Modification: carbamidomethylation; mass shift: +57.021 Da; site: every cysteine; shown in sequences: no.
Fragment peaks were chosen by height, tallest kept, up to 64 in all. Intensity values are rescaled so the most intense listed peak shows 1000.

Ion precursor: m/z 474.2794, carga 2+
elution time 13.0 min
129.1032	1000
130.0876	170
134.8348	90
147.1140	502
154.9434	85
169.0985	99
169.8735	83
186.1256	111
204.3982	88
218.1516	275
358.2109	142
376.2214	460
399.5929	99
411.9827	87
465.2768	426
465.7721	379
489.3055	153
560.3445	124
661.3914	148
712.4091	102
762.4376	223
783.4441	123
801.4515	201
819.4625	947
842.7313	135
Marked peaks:
  147.1140 y1 +K
  218.1516 y2 +A
  376.2214 y4 +GT
  489.3055 y5 +I
  560.3445 y6 +A
  661.3914 y7 +T
  762.4376 y8 +T
  819.4625 y9 +G
  186.1256 b2 +KG
  801.4515 b9
  129.1032 y1-H2O
  130.0876 y1-NH3
  358.2109 y4-H2O
  169.0985 b2-NH3
  712.4091 b8-H2O
  783.4441 b9-H2O
  465.2768 precursor-H2O++
  465.7721 precursor-NH3++
First choice: KGTTAIGTAK
Reliability: 0.99
Modified residues: none
Elemental formula: C40H74N12O14
Precursor error: -0.5 ppm
Explained intensity: 89%
Bond coverage: 8 of 9
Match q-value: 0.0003
From protein: Perilipin-4-like isoform X1 (LOC113502218, A0A7E5WFK9)
Organism: Trichoplusia ni
Termini: one end was not made by the enzyme
Residues whose order the peaks leave open: G7-T8

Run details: This one is from Trichoplusia ni. Conditions of this sample: strain: High Five cells; material: purified recombinant human UBR4/KCMF1/CALM1 complex with copurified insect proteins; extract: HisTrap affinity and size-exclusion purification. Enzymatic digestion was performed using trypsin. MS instrument: Orbitrap Exploris 480 | fragmentation: HCD.